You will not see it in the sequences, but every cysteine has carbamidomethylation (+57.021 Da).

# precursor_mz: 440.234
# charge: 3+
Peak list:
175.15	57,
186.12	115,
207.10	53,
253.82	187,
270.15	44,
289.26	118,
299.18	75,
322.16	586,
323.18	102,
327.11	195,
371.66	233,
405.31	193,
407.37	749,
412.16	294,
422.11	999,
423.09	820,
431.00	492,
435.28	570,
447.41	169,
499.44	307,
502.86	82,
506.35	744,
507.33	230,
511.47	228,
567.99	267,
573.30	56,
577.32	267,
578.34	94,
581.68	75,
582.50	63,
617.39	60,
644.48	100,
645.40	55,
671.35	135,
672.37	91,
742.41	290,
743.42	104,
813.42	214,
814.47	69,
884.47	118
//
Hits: {"[+42.0106]-RNVSGDAAALFR": "likely, 65%"}
Labelled peaks: b8 2+ 407.37, y4 506.35, y2 322.16, y3 435.28, b10 2+ 499.44, b3 412.16, b7 742.41, y5 577.32, b7 2+ 371.66, y4 isotope 507.33, b8 813.42, y4 2+ 253.82, b6 671.35, y5 2+ 289.26, b9 884.47, b7 isotope 743.42, y5 isotope 578.34, b8 isotope 814.47, y1 175.15, b3 2+ 207.10

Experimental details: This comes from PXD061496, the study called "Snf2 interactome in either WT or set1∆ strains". This sample is of Saccharomyces cerevisiae origin. Experimental condition: material: Snf2-GFP affinity purification; extract: GFP nanobody pull-down, in-gel trypsin digest. The proteins had been digested by trypsin. The measurements were made on Orbitrap Fusion. The fragment scans are low resolution (about ±0.5 m/z).